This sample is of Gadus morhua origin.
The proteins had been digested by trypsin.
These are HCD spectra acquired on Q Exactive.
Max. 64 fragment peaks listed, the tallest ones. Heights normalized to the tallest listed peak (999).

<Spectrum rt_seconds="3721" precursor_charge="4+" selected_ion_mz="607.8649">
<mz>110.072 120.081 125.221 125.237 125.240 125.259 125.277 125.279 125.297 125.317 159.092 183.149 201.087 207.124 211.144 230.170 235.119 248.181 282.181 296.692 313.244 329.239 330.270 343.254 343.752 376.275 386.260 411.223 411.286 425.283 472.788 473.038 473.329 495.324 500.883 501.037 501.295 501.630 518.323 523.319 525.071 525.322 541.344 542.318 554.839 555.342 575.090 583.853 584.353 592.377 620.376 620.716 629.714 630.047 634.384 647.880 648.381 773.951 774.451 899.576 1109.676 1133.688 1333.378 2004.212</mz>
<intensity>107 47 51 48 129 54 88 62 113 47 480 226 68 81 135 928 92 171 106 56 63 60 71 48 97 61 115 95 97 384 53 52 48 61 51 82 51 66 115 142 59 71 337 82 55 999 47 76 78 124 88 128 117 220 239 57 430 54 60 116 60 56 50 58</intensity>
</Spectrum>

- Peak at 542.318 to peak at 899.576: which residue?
  Here the gap is 357.258, a match for lysine (K) with a TMT 6/10/11-plex tag with its residue mass of 357.258.

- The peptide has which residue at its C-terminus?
  L/I (leucine or isoleucine).

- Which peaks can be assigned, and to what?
  110.07 imm(H), 159.09 imm(W), 230.17 cleaved tag, 282.18 int. PIA, 329.24 b1, 343.75 b2^2, 411.22 int. PIAE, 425.28 b3^2, 542.32 y5, 555.34 b5^2, 592.38 int. PHK[+229.1629], 629.71 b9^3, 630.05 b9^3 13C, 648.38 b6^2, 899.58 y6, 1109.68 b5, 1133.69 y8

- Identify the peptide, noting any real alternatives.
  [+229.1629]-VK[+229.1629]YPYWPHK[+229.1629]PIAEL
P(correct): 99%
Could also be: n/a

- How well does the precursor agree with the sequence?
  The expected m/z is 607.8645, making the error +0.7 ppm.